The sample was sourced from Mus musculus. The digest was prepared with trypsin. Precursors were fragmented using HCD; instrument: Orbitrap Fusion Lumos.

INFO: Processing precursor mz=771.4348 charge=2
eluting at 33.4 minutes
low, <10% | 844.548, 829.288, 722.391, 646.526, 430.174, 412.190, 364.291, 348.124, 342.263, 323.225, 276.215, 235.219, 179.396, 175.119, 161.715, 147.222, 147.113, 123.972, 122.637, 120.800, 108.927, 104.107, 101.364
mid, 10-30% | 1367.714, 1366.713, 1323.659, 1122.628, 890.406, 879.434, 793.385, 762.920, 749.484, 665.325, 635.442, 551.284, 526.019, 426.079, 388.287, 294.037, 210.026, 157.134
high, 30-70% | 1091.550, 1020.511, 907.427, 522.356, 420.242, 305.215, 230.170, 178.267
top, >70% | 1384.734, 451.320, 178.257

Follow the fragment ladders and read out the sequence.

In neutral form, the 2+ precursor at m/z 771.4348 has a mass of 1540.855 Da.

y series, C-terminal end first, starting from the mass of water plus a proton (19.018):
y1 451.320: +432.302 = K(+304.21)
y2 522.356: +71.036 = A
y3 635.442: +113.086 = L/I
y4 749.484: +114.042 = N
y? 1122.628: +373.144 = residues left unassigned
MH+ - last y ion: 419.23 = D with the terminal +304.21

b series from the N-terminal end, starting value H+ (1.007):
b1 420.242: +419.235 = D with the terminal +304.21
b2 551.284: +131.042 = M
b3 665.325: +114.041 = N
b4 793.385: +128.060 = Q
b5 907.427: +114.042 = N
b6 1020.511: +113.084 = L/I
b7 1091.550: +71.039 = A
Spacing between the final b ion and MH+ minus water: 432.30 = K(+304.21)

With a calculated mass of 1540.853 Da, [+304.2071]-DMNQNLAK[+304.2071] is the matched peptide. The ladders do not distinguish L from I.

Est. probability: 99%
Annotated peaks:
y1: 451.320
y2: 522.356
y3: 635.442
y4: 749.484
y7: 1122.628
b1: 420.242
b2: 551.284
b3: 665.325
b4: 793.385
b5: 907.427
b6: 1020.511
b7: 1091.550
b5-NH3: 890.406
a5: 879.434
p-NH3++: 762.920
intact tag: 305.215